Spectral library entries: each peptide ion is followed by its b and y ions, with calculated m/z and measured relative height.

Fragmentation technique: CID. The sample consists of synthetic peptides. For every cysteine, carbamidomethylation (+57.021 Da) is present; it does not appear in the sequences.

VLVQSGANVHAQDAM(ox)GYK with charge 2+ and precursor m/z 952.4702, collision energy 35
310.1761 <2> "y2"
312.2282 <3> "b3"
367.1976 <9> "y3"
440.2867 <5> "b4"
503.2774 <1> "b10++"
514.2330 <7> "y4"
518.7295 <1> "y9++"
527.3188 <4> "b5"
568.2637 <1> "y10++"
584.3402 <2> "b6"
585.2701 <44> "y5"
625.2852 <2> "y11++"
655.3774 <5> "b7"
660.3387 <2> "b13++"
689.3145 <6> "y13++"
700.2971 <32> "y6"
732.8304 <15> "y14++"
769.3750 <14> "b15++"
769.4203 <14> "b8"
796.8597 <20> "y15++"
797.8857 <2> "b16++"
828.3557 <24> "y7"
846.3939 <66> "y16++"
868.4887 <38> "b9"
879.4174 <7> "b17++"
899.3928 <64> "y8"
902.9360 <14> "y17++"
1005.5476 <49> "b10"
1036.4517 <100> "y9"
1076.5847 <32> "b11"
1135.5200 <29> "y10"
1204.6433 <28> "b12"
1249.5630 <37> "y11"
1319.6703 <72> "b13"
1320.6001 <35> "y12"
1377.6216 <36> "y13"
1390.7074 <14> "b14"
1464.6536 <39> "y14"
1537.7428 <12> "b15"
1592.7122 <6> "y15"
1594.7642 <3> "b16"
1691.7806 <3> "y16"
1757.8275 <4> "b17"

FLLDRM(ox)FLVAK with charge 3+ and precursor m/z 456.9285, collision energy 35
147.1128 <1> "y1"
159.1128 <1> "y3++"
218.1499 <1> "y2"
261.1598 <8> "b2"
289.1891 <1> "y5++"
317.2183 <1> "y3"
323.1896 <1> "b5++"
362.7068 <1> "y6++"
374.2438 <1> "b3"
396.7073 <1> "b6++"
430.3024 <1> "y4"
440.7573 <2> "y7++"
470.2415 <1> "b7++"
489.2708 <1> "b4"
498.2708 <7> "y8++"
526.7835 <1> "b8++"
554.8128 <100> "y9++"
576.3177 <1> "b9++"
577.3708 <1> "y5"
611.3549 <6> "y10++"
611.8363 <5> "b10++"
645.3719 <1> "b5"
724.4062 <1> "y6"
792.4073 <1> "b6"
939.4757 <1> "b7"
1052.5597 <1> "b8"

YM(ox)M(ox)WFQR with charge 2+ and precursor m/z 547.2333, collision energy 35
175.1190 <8> "y1"
303.1775 <17> "y2"
311.1060 <26> "b2"
392.1840 <3> "y5++"
450.2459 <27> "y3"
458.1414 <13> "b3"
465.7017 <22> "y6++"
636.3253 <31> "y4"
644.2207 <10> "b4"
783.3607 <100> "y5"
791.2891 <11> "b5"
919.3477 <11> "b6"
930.3961 <4> "y6"

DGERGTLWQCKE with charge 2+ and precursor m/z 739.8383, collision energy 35
276.1554 <5> "y2"
302.0983 <1> "b3"
365.1799 <1> "b7++"
432.2076 <1> "y6++"
436.1860 <12> "y3"
458.1994 <6> "b4"
458.2196 <6> "b8++"
482.7315 <1> "y7++"
511.2422 <1> "y8++"
515.2208 <2> "b5"
522.2489 <2> "b9++"
564.2446 <5> "y4"
589.2928 <9> "y9++"
602.2642 <5> "b10++"
616.2686 <6> "b6"
653.8141 <1> "y10++"
666.3117 <13> "b11++"
682.3248 <100> "y11++"
729.3526 <15> "b7"
750.3239 <7> "y5"
863.4080 <4> "y6"
915.4319 <35> "b8"
964.4557 <1> "y7"
1021.4772 <4> "y8"
1043.4905 <42> "b9"
1177.5782 <1> "y9"
1203.5211 <18> "b10"
1306.6208 <1> "y10"
1331.6161 <1> "b11"

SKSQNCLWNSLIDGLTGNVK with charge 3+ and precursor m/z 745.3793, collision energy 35
216.1161 <4> "b4++"
216.1343 <4> "b2"
246.1812 <3> "y2"
259.6503 <1> "y5++"
273.1375 <1> "b5++"
303.1663 <1> "b3"
316.1923 <1> "y6++"
353.1529 <2> "b6++"
360.2242 <6> "y3"
402.2165 <1> "y8++"
417.2456 <33> "y4"
431.2249 <2> "b4"
458.7585 <6> "y9++"
502.7346 <2> "b8++"
515.3006 <4> "y10++"
518.2933 <35> "y5"
545.2678 <3> "b5"
559.7560 <7> "b9++"
603.2720 <17> "b10++"
615.8381 <7> "y12++"
631.3774 <14> "y6"
659.8141 <26> "b11++"
688.3988 <51> "y7"
705.2985 <5> "b6"
708.8777 <21> "y13++"
716.3561 <58> "b12++"
765.4197 <6> "y14++"
773.8696 <44> "b13++"
802.3803 <8> "b14++"
803.4258 <100> "y8"
818.3825 <10> "b7"
845.4351 <7> "y15++"
858.9223 <10> "b15++"
902.4565 <3> "y16++"
909.4462 <37> "b16++"
916.5098 <88> "y9"
937.9569 <3> "b17++"
966.4858 <3> "y17++"
994.9784 <5> "b18++"
1004.4619 <12> "b8"
1029.5939 <11> "y10"
1074.0493 <1> "y19++"
1116.6259 <5> "y11"
1118.5048 <6> "b9"
1205.5367 <3> "b10"
1230.6688 <6> "y12"
1318.6208 <5> "b11"
1416.7482 <1> "y13"
1431.7050 <1> "b12"
1529.8323 <1> "y14"
1546.7318 <1> "b13"
1603.7533 <1> "b14"
1716.8374 <1> "b15"

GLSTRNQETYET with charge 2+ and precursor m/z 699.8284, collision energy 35
249.1081 <4> "y2"
258.1448 <1> "b3"
315.1719 <1> "b6++"
359.1925 <1> "b4"
379.2012 <1> "b7++"
412.1714 <6> "y3"
494.2463 <2> "b9++"
513.2191 <5> "y4"
515.2936 <5> "b5"
571.2596 <1> "y9++"
575.7780 <13> "b10++"
614.7756 <6> "y10++"
629.3365 <4> "b6"
640.2993 <100> "b11++"
642.2617 <3> "y5"
671.3177 <1> "y11++"
757.3951 <7> "b7"
770.3203 <1> "y6"
884.3632 <2> "y7"
886.4377 <22> "b8"
987.4854 <22> "b9"
1040.4644 <2> "y8"
1141.5120 <1> "y9"
1150.5487 <29> "b10"
1228.5441 <1> "y10"
1279.5913 <1> "b11"

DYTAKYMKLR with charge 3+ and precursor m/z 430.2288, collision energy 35
175.1190 <4> "y1"
208.6526 <1> "y3++"
274.1729 <1> "y4++"
279.0975 <7> "b2"
288.2030 <5> "y2"
290.1423 <1> "b5++"
355.7045 <4> "y5++"
380.1452 <4> "b3"
416.2980 <8> "y3"
419.7520 <11> "y6++"
437.1942 <3> "b7++"
451.1823 <1> "b4"
455.2706 <17> "y7++"
501.2417 <1> "b8++"
505.7944 <100> "y8++"
547.3384 <4> "y4"
557.7837 <2> "b9++"
579.2773 <1> "b5"
587.3260 <4> "y9++"
710.4018 <5> "y5"
742.3406 <1> "b6"
838.4968 <1> "y6"
873.3811 <1> "b7"
909.5339 <1> "y7"

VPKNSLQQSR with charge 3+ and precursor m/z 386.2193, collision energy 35
175.1190 <1> "y1"
195.6084 <1> "y3++"
197.1284 <2> "b2"
220.1368 <1> "b4++"
259.6377 <2> "y4++"
262.1510 <2> "y2"
316.1797 <1> "y5++"
320.1949 <10> "b6++"
325.2234 <1> "b3"
359.6957 <1> "y6++"
384.2242 <1> "b7++"
390.2096 <2> "y3"
416.7172 <1> "y7++"
439.2664 <1> "b4"
448.2534 <1> "b8++"
480.7647 <17> "y8++"
491.7694 <1> "b9++"
518.2681 <19> "y4"
526.2984 <1> "b5"
529.2911 <100> "y9++"
631.3522 <1> "y5"
639.3824 <2> "b6"
718.3842 <1> "y6"
767.4410 <1> "b7"
832.4272 <1> "y7"

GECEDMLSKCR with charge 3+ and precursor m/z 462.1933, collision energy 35
168.0784 <1> "y2++"
175.1190 <1> "y1"
187.0713 <6> "b2"
232.1259 <1> "y3++"
275.6419 <1> "y4++"
332.1840 <1> "y5++"
335.1496 <1> "y2"
347.1020 <3> "b3"
397.7042 <5> "y6++"
455.2177 <4> "y7++"
476.1446 <1> "b4"
519.7390 <9> "y8++"
525.7151 <1> "b9++"
550.2766 <1> "y4"
591.1715 <3> "b5"
599.7543 <100> "y9++"
663.3607 <1> "y5"
664.2756 <1> "y10++"
722.2120 <1> "b6"
794.4011 <1> "y6"
835.2961 <1> "b7"
909.4281 <1> "y7"
922.3281 <1> "b8"

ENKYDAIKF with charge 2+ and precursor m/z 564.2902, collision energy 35
166.0863 <9> "y1"
239.6548 <1> "y4++"
244.0928 <3> "b2"
268.1292 <1> "b4++"
294.1812 <100> "y2"
297.1683 <1> "y5++"
325.6426 <1> "b5++"
361.1612 <1> "b6++"
372.1878 <3> "b3"
378.7000 <1> "y6++"
407.2653 <14> "y3"
417.7032 <4> "b7++"
478.3024 <68> "y4"
499.7689 <76> "y8++"
535.2511 <6> "b4"
593.3293 <33> "y5"
650.2780 <20> "b5"
721.3151 <5> "b6"
756.3926 <58> "y6"
834.3992 <51> "b7"
884.4876 <17> "y7"
962.4942 <15> "b8"
998.5306 <1> "y8"

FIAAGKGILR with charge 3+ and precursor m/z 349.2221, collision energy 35
175.1190 <1> "y1"
201.1472 <1> "y3++"
229.6579 <1> "y4++"
261.1598 <12> "b2"
288.2030 <1> "y2"
293.7054 <1> "y5++"
294.6788 <1> "b6++"
322.2161 <2> "y6++"
332.1969 <1> "b3"
357.7347 <3> "y7++"
379.7316 <1> "b8++"
393.2532 <100> "y8++"
401.2871 <1> "y3"
403.2340 <1> "b4"
436.2737 <1> "b9++"
449.7953 <5> "y9++"
458.3085 <1> "y4"
460.2554 <1> "b5"
586.4035 <1> "y5"
588.3504 <1> "b6"
643.4250 <1> "y6"
645.3719 <1> "b7"
714.4621 <1> "y7"
758.4559 <1> "b8"
785.4992 <1> "y8"

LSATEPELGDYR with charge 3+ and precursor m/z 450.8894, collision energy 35
175.1190 <4> "y1"
201.1234 <2> "b2"
227.1082 <4> "y3++"
255.6190 <11> "y4++"
272.1605 <1> "b3"
312.1610 <54> "y5++"
338.1823 <22> "y2"
376.6823 <1> "y6++"
425.2087 <60> "y7++"
453.2092 <4> "y3"
489.7300 <1> "y8++"
502.2508 <17> "b5"
510.2307 <100> "y4"
540.2538 <1> "y9++"
575.7724 <1> "y10++"
599.3035 <1> "b6"
619.2884 <2> "y11++"
623.3148 <28> "y5"
728.3461 <11> "b7"
752.3574 <1> "y6"
841.4302 <1> "b8"
849.4101 <1> "y7"
898.4517 <1> "b9"
978.4527 <1> "y8"

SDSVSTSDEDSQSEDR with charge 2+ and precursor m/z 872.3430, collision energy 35
290.0983 <10> "b3"
290.1459 <10> "y2"
389.1667 <9> "b4"
419.1885 <8> "y3"
476.1987 <7> "b5"
506.2205 <44> "y4"
577.2464 <6> "b6"
584.2234 <1> "y10++"
634.2791 <13> "y5"
664.2784 <2> "b7"
678.2633 <10> "y12++"
721.3111 <29> "y6"
727.7975 <19> "y13++"
771.3135 <27> "y14++"
779.3054 <12> "b8"
828.8270 <3> "y15++"
836.3381 <43> "y7"
908.3480 <5> "b9"
965.3807 <30> "y8"
1023.3749 <17> "b10"
1080.4076 <50> "y9"
1110.4070 <8> "b11"
1167.4396 <73> "y10"
1238.4655 <19> "b12"
1268.4873 <56> "y11"
1325.4976 <5> "b13"
1355.5193 <100> "y12"
1454.5402 <9> "b14"
1454.5878 <9> "y13"
1569.5670 <6> "b15"

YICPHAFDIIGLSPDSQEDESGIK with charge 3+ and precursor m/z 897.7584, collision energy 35
260.1969 <1> "y2"
277.1547 <1> "b2"
317.2183 <1> "y3"
336.1521 <1> "b5++"
371.6707 <1> "b6++"
404.2504 <3> "y4"
437.1853 <2> "b3"
445.2049 <1> "b7++"
453.2142 <1> "y8++"
502.7184 <1> "b8++"
533.2930 <2> "y5"
534.2381 <1> "b4"
554.2437 <1> "y10++"
559.2604 <5> "b9++"
602.7700 <62> "y11++"
615.8024 <3> "b10++"
644.3132 <22> "b11++"
646.2861 <36> "y12++"
648.3199 <6> "y6"
671.2970 <1> "b5"
700.8552 <18> "b12++"
731.3388 <17> "y14++"
742.3341 <1> "b6"
744.3712 <58> "b13++"
777.3625 <7> "y7"
787.8809 <9> "y15++"
792.8976 <2> "b14++"
844.4229 <2> "y16++"
850.4111 <4> "b15++"
889.4025 <2> "b7"
901.9363 <1> "y17++"
905.4211 <2> "y8"
957.9564 <6> "b17++"
975.4706 <1> "y18++"
992.4531 <8> "y9"
1004.4294 <3> "b8"
1010.9891 <1> "y19++"
1079.9911 <2> "b19++"
1107.4800 <6> "y10"
1117.5135 <9> "b9"
1128.0449 <2> "y21++"
1188.0284 <5> "b21++"
1204.5328 <100> "y11"
1208.0603 <4> "y22++"
1230.5975 <15> "b10"
1264.6023 <3> "y23++"
1287.6190 <8> "b11"
1291.5648 <34> "y12"
1400.7031 <12> "b12"
1404.6489 <2> "y13"
1461.6704 <5> "y14"
1487.7351 <17> "b13"
1574.7544 <1> "y15"
1699.8148 <1> "b15"